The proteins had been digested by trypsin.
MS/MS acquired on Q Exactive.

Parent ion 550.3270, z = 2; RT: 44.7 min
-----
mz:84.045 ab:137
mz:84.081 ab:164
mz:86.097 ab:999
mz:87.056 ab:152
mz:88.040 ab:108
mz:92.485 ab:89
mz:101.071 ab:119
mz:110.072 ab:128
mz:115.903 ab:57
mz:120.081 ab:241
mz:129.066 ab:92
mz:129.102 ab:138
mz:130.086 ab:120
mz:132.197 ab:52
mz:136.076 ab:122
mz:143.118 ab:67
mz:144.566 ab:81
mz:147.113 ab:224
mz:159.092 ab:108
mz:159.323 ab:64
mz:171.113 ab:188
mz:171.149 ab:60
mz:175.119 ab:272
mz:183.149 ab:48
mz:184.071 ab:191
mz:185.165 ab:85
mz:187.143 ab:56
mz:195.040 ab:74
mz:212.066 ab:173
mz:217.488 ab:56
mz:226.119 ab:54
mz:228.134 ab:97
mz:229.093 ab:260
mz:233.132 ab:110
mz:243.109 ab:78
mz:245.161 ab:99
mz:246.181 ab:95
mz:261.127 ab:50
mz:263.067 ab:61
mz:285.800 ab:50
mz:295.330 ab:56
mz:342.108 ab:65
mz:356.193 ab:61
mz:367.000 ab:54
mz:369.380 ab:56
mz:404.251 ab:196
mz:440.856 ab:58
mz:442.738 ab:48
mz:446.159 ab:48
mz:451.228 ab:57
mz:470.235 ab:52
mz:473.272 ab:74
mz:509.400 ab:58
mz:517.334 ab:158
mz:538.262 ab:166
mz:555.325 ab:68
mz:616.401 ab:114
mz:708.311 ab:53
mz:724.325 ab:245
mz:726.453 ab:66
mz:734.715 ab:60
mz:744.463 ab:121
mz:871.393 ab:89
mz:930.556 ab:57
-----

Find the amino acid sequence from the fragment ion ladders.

The precursor at m/z 550.3270, charge 2+, has a neutral mass of 1098.639 Da.

y ions in order from the C-terminus, measured from water plus a proton (19.018):
y1 147.113: +128.095 = K
y2 246.181: +99.068 = V
y4 404.251: +158.070 = maybe A + S, or G + T; order not shown
y5 517.334: +113.083 = L/I
y6 616.401: +99.067 = V
y7 744.463: +128.062 = Q
Whole peptide (MH+) minus the last y ion: 355.18 = an unassigned stretch

b ladder as read from the N-terminus, with a proton (1.007) as the base:
b2 171.113: +170.106 = maybe A + V, or G + L/I; order not shown
b3 228.134: +57.021 = G
b4 356.193: +128.059 = Q

These singly charged ions give only part of the sequence: <gap 170.106>GQQVL<gap 158.070>VK. Read L as L or I.

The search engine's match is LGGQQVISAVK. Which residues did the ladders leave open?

The gap of 170.106 is LG, calculated 170.106.
The gap of 158.070 is SA, calculated 158.069.
The whole peptide comes to 1098.640 Da, against 1098.639 measured.

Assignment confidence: confident, 99%
Interpreted peaks: 84.045 -> imm(Q-NH3), 84.081 -> imm(K-NH3), 86.097 -> imm(L/I), 101.071 -> imm(Q), 129.102 -> y1-H2O, 130.086 -> y1-NH3, 143.118 -> a2, 147.113 -> y1, 171.113 -> b2, 228.134 -> b3, 243.109 -> internal GGQ, 246.181 -> y2, 356.193 -> b4, 404.251 -> y4, 517.334 -> y5, 616.401 -> y6, 726.453 -> y7-H2O, 744.463 -> y7